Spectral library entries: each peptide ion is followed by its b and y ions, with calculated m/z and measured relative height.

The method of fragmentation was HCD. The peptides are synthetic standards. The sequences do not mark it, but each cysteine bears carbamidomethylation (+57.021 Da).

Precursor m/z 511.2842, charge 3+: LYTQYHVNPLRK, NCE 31
• 147.113 → 10 y1
• 277.155 → 100 b2
• 303.214 → 20 y2
• 432.264 → 120 y7++
• 513.351 → 160 y4
• 513.796 → 160 y8++
• 577.825 → 70 y9++
• 627.394 → 230 y5
• 628.349 → 999 y10++
• 709.881 → 400 y11++
• 726.462 → 170 y6
• 863.521 → 140 y7
• 1026.584 → 100 y8

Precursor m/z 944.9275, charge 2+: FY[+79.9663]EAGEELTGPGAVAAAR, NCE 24
• 175.119 → 90 y1
• 246.156 → 110 y2
• 317.193 → 150 y3
• 388.230 → 310 y4
• 391.105 → 230 b2
• 487.299 → 180 y5
• 520.148 → 340 b3
• 558.336 → 20 y6
• 591.185 → 340 b4
• 615.357 → 20 y7
• 648.207 → 70 b5
• 712.410 → 450 y8
• 749.878 → 50 y16++
• 769.432 → 999 y9
• 777.249 → 210 b6
• 870.479 → 779 y10
• 906.292 → 220 b7
• 983.563 → 460 y11
• 1019.376 → 230 b8
• 1112.606 → 350 y12
• 1120.423 → 230 b9
• 1177.445 → 110 b10
• 1241.648 → 130 y13
• 1298.670 → 350 y14
• 1369.707 → 200 y15
• 1402.556 → 30 b13
• 1498.750 → 110 y16
• 1501.625 → 70 b14
• 1572.662 → 50 b15

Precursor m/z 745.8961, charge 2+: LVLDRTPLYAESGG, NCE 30
• 133.061 → 340 y2
• 213.160 → 579 b2
• 220.093 → 859 y3
• 326.244 → 40 b3
• 349.135 → 170 y4
• 420.173 → 190 y5
• 441.271 → 50 b4
• 454.782 → 90 b8++
• 536.313 → 300 b9++
• 571.832 → 340 b10++
• 583.236 → 110 y6
• 597.372 → 140 b5
• 636.353 → 110 b11++
• 679.869 → 40 b12++
• 698.420 → 360 b6
• 793.373 → 120 y8
• 795.472 → 60 b7
• 908.556 → 949 b8
• 1050.521 → 50 y10
• 1071.620 → 999 b9
• 1142.657 → 729 b10
• 1165.548 → 120 y11
• 1271.699 → 699 b11
• 1278.632 → 330 y12

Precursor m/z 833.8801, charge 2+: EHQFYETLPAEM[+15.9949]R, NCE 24
• 175.119 → 80 y1
• 267.109 → 689 b2
• 322.154 → 60 y2
• 395.167 → 549 b3
• 451.197 → 60 y3
• 542.236 → 310 b4
• 619.287 → 999 y5
• 705.299 → 240 b5
• 732.371 → 160 y6
• 769.359 → 120 y12++
• 833.419 → 230 y7
• 935.389 → 80 b7
• 962.461 → 320 y8
• 1048.473 → 240 b8
• 1125.525 → 440 y9
• 1272.593 → 380 y10
• 1400.651 → 290 y11